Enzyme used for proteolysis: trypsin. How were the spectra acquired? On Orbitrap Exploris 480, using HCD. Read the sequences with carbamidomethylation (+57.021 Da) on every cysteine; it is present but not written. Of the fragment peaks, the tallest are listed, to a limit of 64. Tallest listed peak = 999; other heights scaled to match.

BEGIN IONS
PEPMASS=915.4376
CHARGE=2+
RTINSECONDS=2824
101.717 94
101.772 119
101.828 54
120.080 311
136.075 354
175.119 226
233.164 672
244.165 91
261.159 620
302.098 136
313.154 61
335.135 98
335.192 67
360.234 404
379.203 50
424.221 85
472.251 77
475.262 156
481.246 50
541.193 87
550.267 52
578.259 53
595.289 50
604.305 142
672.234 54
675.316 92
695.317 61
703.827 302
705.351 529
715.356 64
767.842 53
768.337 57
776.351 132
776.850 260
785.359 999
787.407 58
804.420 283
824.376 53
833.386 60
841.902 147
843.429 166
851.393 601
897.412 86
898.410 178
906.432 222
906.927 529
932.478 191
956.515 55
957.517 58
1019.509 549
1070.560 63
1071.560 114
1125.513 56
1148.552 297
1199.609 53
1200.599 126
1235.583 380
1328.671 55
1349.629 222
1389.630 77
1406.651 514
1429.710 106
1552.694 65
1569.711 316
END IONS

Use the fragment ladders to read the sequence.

Neutral precursor mass: 1828.861 Da, from m/z 915.4376 at charge 2+.

y series, reading in from the C-terminus, initial value water plus a proton (19.018):
y1 175.119: +156.101 = R
y3 360.234: +185.115 = possibly G + K (order not shown)
y4 475.262: +115.028 = D
y5 604.305: +129.043 = E
y6 705.351: +101.046 = T
y7 804.420: +99.069 = V
y8 932.478: +128.058 = Q
y9 1019.509: +87.031 = S
y10 1148.552: +129.043 = E
y11 1235.583: +87.031 = S
y12 1349.629: +114.046 = N
y13 1406.651: +57.022 = G
y14 1569.711: +163.060 = Y
Spacing between the final y ion and MH+: 260.16 = possibly F + L/I (order not shown)

b series, read from the N-terminus, beginning at a proton (1.007):
b2 261.159: +260.152 = possibly F + L/I (order not shown)
b3 424.221: +163.062 = Y
b4 481.246: +57.025 = G
b5 595.289: +114.043 = N
b(n) 1125.513: +530.224 = an open gap

From these steps alone: {260.152}YGNSESQVTED{185.115}R.

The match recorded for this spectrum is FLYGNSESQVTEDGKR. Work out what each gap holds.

The gap of 260.152 is FL, calculated 260.152.
The gap of 185.115 is GK, calculated 185.116.
The peptide's calculated mass is 1828.859 Da.

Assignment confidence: 0.99
Identified fragments: {"y1": 175.119, "y3": 360.234, "y4": 475.262, "y5": 604.305, "y6": 705.351, "y7": 804.420, "y8": 932.478, "y9": 1019.509, "y10": 1148.552, "y11": 1235.583, "y12": 1349.629, "y12²⁺": 675.316, "y13": 1406.651, "y13²⁺": 703.827, "y14": 1569.711, "y14²⁺": 785.359, "y15²⁺": 841.902, "b2": 261.159, "b3": 424.221, "b4": 481.246, "b5": 595.289, "b10": 1125.513, "y13-NH3": 1389.630, "y13-NH3²⁺": 695.317, "y14-NH3": 1552.694, "y14-H2O²⁺": 776.351, "y14-NH3²⁺": 776.850, "y15-NH3²⁺": 833.386, "b5-NH3": 578.259, "a2": 233.164, "precursor-H2O²⁺": 906.432, "precursor-NH3²⁺": 906.927, "int EDG": 302.098, "int YGN": 335.135, "immonium F": 120.080, "immonium Y": 136.075}